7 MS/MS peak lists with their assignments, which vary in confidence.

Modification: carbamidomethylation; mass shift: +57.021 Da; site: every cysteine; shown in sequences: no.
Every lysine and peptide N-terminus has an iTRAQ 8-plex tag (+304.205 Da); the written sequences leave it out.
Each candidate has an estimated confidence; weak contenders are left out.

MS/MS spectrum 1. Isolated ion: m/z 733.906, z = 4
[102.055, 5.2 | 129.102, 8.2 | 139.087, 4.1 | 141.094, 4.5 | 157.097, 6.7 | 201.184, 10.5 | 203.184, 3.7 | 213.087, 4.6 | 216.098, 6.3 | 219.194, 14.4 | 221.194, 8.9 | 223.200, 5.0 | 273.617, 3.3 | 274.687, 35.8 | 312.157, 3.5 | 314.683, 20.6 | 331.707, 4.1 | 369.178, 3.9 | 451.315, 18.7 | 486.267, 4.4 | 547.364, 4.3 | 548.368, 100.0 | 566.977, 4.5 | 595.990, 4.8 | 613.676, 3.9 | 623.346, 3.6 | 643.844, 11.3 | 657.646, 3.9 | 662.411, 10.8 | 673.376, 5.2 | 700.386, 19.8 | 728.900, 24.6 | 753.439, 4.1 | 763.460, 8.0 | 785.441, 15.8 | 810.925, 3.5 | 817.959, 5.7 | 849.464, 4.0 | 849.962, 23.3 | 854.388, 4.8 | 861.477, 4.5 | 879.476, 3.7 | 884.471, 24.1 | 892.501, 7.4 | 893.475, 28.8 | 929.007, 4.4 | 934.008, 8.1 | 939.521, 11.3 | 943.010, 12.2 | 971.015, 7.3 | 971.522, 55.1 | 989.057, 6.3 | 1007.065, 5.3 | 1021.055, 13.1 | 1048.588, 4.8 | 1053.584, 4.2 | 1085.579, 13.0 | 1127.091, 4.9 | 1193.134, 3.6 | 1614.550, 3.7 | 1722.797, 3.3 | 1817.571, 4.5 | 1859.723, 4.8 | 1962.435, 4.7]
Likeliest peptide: M[Oxidation]ADTDKLGLESVGVETNPK
Posterior probability: 99%
Modifications: oxidation on M1
Fragment matches: immonium E at 102.055; int. VG-CO at 129.102; int. VG at 157.097; int. TN at 216.098; y2 2+ at 274.687; y3 2+ at 331.707; y1 at 451.315; y2 at 548.368; b6 2+ at 643.844; y3 at 662.411; b7 2+ at 700.386; b8 2+ at 728.900; y4 at 763.460; b9 2+ at 785.441; b10 2+ at 849.962; b5 at 854.388; b11-H2O 2+ at 884.471; y5 at 892.501; b11 2+ at 893.475; b12-H2O 2+ at 934.008; b12 2+ at 943.010; b13 2+ at 971.522; b14 2+ at 1021.055; y7 at 1048.588; b15 2+ at 1085.579; b16-H2O 2+ at 1127.091; b17 2+ at 1193.134

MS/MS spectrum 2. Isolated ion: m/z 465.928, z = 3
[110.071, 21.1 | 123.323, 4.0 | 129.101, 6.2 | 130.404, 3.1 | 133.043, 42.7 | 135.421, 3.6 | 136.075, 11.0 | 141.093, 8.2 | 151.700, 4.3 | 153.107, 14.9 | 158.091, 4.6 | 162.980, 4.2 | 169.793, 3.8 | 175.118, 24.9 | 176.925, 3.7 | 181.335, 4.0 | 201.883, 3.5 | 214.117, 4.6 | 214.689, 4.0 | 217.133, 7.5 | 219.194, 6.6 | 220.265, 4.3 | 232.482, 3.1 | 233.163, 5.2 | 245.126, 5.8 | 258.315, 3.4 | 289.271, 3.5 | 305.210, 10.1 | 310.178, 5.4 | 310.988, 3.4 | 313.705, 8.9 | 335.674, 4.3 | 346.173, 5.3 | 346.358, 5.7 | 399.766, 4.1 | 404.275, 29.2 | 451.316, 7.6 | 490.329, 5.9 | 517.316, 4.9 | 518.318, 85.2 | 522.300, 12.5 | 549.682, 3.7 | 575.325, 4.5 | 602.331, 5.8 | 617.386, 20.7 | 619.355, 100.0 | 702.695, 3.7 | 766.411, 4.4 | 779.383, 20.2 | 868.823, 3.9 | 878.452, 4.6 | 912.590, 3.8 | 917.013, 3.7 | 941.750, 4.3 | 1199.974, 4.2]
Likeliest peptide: VNVCPFTVR
Posterior probability: 99%
Modifications: only the fixed ones
Fragment matches: immonium C(cam) at 133.043; y1-NH3 at 158.091; y1 at 175.118; int. NV at 214.117; int. PF-CO at 217.133; int. PF at 245.126; tag ion at 305.210; y5 2+ at 310.178; int. PFT at 346.173; b1 at 404.275; a2 at 490.329; b2 at 518.318; y4 at 522.300; y5-NH3 at 602.331; b3 at 617.386; y5 at 619.355; y6 at 779.383; y7 at 878.452

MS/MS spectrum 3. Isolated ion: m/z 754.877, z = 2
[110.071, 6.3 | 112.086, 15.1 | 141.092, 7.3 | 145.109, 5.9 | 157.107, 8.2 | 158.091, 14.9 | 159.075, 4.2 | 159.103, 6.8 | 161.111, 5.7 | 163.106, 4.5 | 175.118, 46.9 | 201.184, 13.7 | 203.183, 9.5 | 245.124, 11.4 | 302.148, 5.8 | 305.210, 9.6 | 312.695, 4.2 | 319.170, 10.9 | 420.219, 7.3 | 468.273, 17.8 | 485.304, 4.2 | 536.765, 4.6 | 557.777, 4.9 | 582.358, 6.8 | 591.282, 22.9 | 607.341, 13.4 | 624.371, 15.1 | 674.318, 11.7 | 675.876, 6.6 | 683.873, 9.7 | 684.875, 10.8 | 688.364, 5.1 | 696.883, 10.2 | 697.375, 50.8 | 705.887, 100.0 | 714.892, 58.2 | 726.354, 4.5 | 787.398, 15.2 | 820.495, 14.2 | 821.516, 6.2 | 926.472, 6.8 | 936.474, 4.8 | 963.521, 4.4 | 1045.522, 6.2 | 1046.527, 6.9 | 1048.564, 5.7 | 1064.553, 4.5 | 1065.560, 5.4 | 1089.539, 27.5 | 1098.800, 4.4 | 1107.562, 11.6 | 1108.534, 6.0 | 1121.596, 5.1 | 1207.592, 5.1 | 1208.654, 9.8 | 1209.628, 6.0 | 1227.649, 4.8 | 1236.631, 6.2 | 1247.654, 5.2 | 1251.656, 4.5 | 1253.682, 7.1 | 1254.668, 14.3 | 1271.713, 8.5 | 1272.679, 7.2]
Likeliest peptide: YRLT[Phospho]GNTGSR
Posterior probability: 99%
Modifications: phosphorylation on T4
Fragment matches: immonium R-NH3 at 112.086; y1-H2O at 157.107; y1-NH3 at 158.091; int. TG at 159.075; y1 at 175.118; y2-NH3 at 245.124; y3-NH3 at 302.148; tag ion at 305.210; y3 at 319.170; y4 at 420.219; b1 at 468.273; b6-NH3 2+ at 536.765; y6 at 591.282; b2-NH3 at 607.341; b2 at 624.371; y7-H3PO4 at 674.318; prec-H3PO4 2+ at 705.887; y8-H3PO4 at 787.398; b4-H3PO4 at 820.495; b6 at 1089.539

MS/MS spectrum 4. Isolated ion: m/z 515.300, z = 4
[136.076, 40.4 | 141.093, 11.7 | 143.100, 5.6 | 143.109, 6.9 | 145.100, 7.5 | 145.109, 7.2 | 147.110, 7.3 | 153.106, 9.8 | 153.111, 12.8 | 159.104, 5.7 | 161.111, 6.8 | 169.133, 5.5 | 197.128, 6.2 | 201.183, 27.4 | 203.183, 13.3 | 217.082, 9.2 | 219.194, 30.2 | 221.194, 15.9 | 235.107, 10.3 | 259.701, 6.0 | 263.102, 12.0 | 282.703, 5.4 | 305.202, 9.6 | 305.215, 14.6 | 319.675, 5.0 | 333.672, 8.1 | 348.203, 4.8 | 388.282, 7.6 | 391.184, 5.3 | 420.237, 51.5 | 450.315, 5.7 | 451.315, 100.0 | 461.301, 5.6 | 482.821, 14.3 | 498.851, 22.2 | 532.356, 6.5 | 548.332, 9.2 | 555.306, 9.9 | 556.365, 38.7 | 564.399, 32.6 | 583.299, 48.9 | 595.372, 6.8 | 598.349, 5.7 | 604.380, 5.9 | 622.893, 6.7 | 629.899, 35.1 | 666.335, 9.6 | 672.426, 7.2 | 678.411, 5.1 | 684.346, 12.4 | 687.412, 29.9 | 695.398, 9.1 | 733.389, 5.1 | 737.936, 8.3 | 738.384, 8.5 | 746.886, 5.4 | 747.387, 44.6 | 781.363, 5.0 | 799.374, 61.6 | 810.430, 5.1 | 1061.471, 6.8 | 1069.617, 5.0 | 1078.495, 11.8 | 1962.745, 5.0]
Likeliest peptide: DYTDFDKIK picked at isotope +1
Posterior probability: 99%
Modifications: only the fixed ones
Fragment matches: immonium Y at 136.076; int. TD at 217.082; int. DF-CO at 235.107; int. DF at 263.102; y2 2+ at 282.703; tag ion at 305.215; b1 at 420.237; y1 at 451.315; y3 2+ at 498.851; int. DK at 548.332; a2 at 555.306; y4 2+ at 556.365; y2 at 564.399; b2 at 583.299; y5 2+ at 629.899; b3-H2O at 666.335; y6-H2O 2+ at 678.411; b3 at 684.346; y6 2+ at 687.412; int. FDK at 695.398; y7 2+ at 737.936; b7-H2O 2+ at 738.384; b7 2+ at 747.387; b4-H2O at 781.363; b4 at 799.374; int. DFDK at 810.430; b6 at 1061.471

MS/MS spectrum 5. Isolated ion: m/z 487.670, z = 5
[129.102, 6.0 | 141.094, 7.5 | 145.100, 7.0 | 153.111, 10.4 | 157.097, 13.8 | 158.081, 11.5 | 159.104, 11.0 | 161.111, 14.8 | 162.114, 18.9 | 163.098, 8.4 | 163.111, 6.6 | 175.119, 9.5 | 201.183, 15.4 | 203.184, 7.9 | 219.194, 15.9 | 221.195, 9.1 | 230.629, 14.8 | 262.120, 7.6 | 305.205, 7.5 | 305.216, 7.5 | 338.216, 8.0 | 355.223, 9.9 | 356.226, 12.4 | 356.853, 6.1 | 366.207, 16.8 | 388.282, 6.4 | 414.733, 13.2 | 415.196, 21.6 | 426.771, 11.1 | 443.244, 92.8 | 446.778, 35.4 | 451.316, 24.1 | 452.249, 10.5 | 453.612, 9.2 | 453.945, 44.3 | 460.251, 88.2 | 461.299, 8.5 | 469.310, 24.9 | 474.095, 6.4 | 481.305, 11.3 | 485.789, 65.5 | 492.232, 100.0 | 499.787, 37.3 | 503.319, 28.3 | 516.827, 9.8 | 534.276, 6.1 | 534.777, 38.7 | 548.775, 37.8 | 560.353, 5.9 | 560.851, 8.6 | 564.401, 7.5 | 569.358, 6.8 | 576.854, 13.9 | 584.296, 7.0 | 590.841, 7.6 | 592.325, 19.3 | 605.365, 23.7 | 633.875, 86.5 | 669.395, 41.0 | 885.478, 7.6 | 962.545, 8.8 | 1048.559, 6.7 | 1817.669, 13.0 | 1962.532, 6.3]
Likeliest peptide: no peptide assigned

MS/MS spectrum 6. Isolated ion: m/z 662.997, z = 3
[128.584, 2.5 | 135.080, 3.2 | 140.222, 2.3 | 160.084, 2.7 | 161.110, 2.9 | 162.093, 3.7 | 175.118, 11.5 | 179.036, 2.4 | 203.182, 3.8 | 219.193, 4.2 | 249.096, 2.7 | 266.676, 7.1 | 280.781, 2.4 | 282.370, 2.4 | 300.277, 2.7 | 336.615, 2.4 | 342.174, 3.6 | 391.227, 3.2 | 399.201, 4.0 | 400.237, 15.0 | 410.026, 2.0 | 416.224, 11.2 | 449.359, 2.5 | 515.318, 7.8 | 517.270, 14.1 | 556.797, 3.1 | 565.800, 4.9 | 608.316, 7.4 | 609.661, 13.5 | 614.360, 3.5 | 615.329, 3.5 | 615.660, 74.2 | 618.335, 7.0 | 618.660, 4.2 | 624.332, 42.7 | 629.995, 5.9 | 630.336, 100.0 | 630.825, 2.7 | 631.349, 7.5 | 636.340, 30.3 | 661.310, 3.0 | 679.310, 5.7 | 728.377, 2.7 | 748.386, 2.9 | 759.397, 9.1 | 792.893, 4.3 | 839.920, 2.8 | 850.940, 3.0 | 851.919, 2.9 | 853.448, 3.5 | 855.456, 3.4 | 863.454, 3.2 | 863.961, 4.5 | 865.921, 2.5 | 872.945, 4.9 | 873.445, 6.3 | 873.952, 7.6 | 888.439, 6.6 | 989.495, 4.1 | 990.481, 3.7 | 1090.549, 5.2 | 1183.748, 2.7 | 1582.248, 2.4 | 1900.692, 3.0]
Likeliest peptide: ARPTS[Phospho]TTEELTGPSR
Posterior probability: 80%
Lower-ranked matches: ARPT[Phospho]STTEELTGPSR, 15%
These differ only in where the modification sits.
Fragment matches (first sequence): y1 at 175.118; b2 2+ at 266.676; y3-NH3 at 342.174; y4-NH3 at 399.201; b5-H3PO4 2+ at 400.237; y4 at 416.224; b2-NH3 at 515.318; y5 at 517.270; b8-H3PO4 2+ at 565.800; y6 at 630.336; y12-H3PO4 2+ at 630.825; y6 isotope at 631.349; b9 2+ at 679.310; y7 at 759.397; b13 2+ at 863.454; b13 2+ isotope at 863.961; y8 at 888.439; y9 at 989.495; y10 at 1090.549

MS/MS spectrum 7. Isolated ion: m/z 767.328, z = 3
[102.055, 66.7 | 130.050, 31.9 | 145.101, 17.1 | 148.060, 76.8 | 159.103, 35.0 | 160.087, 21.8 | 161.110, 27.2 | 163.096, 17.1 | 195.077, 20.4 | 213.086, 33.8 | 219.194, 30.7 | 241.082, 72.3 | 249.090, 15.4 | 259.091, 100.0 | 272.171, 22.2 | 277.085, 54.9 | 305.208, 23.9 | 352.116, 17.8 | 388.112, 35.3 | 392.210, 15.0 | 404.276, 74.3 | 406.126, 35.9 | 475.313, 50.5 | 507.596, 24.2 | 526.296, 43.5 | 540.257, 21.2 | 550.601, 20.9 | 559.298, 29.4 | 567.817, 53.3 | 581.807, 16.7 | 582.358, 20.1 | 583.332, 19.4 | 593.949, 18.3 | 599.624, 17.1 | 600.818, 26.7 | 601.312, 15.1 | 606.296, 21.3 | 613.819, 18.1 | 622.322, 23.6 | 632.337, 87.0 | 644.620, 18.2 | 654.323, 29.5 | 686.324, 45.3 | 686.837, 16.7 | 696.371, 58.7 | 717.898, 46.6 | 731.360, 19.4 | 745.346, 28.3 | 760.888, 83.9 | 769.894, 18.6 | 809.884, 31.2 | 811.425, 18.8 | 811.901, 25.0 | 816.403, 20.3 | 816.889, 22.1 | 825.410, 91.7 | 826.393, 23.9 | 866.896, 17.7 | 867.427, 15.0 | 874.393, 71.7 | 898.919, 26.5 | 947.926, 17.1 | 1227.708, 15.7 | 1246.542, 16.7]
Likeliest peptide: unassigned

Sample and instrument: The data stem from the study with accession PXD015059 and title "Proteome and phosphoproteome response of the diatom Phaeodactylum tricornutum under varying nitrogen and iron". Taxonomy: Phaeodactylum tricornutum. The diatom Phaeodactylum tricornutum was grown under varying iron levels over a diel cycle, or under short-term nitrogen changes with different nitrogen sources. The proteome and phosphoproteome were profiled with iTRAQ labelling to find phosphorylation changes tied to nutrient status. Measured on LTQ Orbitrap Velos.